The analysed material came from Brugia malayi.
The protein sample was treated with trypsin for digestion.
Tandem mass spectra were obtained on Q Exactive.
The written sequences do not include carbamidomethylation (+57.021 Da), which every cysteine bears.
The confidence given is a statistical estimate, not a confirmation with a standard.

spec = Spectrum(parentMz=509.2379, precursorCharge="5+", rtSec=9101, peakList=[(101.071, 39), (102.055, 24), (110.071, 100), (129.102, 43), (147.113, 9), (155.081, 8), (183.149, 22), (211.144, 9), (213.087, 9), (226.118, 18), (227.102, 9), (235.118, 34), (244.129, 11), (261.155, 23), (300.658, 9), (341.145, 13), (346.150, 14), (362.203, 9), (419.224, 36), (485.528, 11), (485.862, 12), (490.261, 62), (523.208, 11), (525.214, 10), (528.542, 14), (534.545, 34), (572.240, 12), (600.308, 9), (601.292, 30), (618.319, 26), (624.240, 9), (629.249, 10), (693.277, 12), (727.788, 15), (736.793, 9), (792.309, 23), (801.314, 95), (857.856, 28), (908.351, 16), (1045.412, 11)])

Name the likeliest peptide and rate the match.
HPEYDHEHPDQSEIPLQAGTNK (0.99)

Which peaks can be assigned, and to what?
101.071 [Imm-Q] | 102.055 [Imm-E] | 110.071 [Imm-H] | 129.102 [y1-H2O] | 147.113 [y1] | 183.149 [int IP-CO] | 211.144 [int IP] | 213.087 [int PD] | 227.102 [int PE] | 235.118 [b2] | 244.129 [y2-NH3] | 261.155 [y2] | 300.658 [y6-H2O(2+)] | 341.145 [int PDQ] | 346.150 [b3-H2O] | 362.203 [y3] | 419.224 [y4] | 490.261 [y5] | 523.208 [b8(2+)] | 534.545 [b13(3+)] | 572.240 [b14(3+)] | 600.308 [y6-H2O] | 601.292 [y6-NH3] | 618.319 [y6] | 624.240 [b5-H2O] | 629.249 [b10(2+)] | 693.277 [b11(2+)] | 727.788 [b12-H2O(2+)] | 736.793 [b12(2+)] | 792.309 [b13-H2O(2+)] | 801.314 [b13(2+)] | 857.856 [b14(2+)] | 908.351 [b7] | 1045.412 [b8]

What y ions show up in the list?
y1, y2, y3, y4, y5 and y6.

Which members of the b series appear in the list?
b2, b7, b8, b10, b11, b12, b13 and b14.

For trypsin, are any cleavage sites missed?
None present.